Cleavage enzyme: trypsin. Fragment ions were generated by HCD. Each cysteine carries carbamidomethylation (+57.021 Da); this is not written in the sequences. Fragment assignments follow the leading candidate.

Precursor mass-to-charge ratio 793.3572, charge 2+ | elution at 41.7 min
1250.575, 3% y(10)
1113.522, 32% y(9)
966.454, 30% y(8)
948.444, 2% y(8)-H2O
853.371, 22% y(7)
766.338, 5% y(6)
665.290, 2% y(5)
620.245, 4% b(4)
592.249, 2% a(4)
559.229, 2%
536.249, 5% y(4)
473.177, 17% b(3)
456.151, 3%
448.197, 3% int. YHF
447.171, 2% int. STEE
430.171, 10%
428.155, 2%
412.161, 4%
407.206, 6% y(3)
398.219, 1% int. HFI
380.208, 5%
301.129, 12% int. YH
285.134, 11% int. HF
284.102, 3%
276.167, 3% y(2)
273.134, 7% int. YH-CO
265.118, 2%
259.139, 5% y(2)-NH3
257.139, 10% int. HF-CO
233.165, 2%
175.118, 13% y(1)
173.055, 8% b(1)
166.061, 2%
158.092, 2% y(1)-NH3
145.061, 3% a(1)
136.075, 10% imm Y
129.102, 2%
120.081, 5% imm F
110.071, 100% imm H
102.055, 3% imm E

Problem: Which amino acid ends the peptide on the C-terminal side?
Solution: Arginine (R)

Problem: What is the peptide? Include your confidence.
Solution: [Carbamyl]-EYHFISTEEMTR 0.99